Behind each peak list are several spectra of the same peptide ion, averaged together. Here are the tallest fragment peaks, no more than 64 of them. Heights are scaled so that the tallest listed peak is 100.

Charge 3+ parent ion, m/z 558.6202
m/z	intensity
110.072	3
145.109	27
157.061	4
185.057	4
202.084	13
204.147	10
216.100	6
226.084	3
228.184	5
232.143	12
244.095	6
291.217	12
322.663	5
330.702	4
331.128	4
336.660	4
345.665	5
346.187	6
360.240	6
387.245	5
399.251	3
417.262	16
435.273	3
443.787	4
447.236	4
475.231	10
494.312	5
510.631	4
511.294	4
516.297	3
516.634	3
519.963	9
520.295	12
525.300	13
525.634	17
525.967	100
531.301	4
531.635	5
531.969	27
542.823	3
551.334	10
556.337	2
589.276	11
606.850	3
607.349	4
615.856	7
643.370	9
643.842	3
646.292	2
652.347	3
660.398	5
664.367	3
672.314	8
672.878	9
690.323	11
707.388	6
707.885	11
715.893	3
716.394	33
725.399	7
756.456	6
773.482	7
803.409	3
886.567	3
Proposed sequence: (+144.10)-SNENTIISRGS(+79.97)K(+144.10) (tentative) / (+144.10)-SNENTIIS(+79.97)RGSK(+144.10) (tentative)
The site of the modification is ambiguous.
Peak assignments, taking the likeliest candidate:
  525.967 p-98^3
  145.109 whole tag
  417.262 y3-98
  291.217 y1
  232.143 b1
  690.323 b5
  589.276 b4
  204.147 a1
  551.334 y9-98^2
  475.231 b3
  672.878 y11-98^2
  672.314 b5-18
  773.482 y6-98
  615.856 y10-98^2
  360.240 y2-98
  216.100 internal NT
  244.095 internal NE
  346.187 b2
  660.398 y5-98
  494.312 y8-98^2
  387.245 y6-98^2
  330.702 y5-98^2
  447.236 a3
  443.787 y7-98^2
  886.567 y7-98
  226.084 internal NE-18
  803.409 b6

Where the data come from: The sample was prepared from Plasmodium falciparum. For these spectra the fragmentation method was HCD.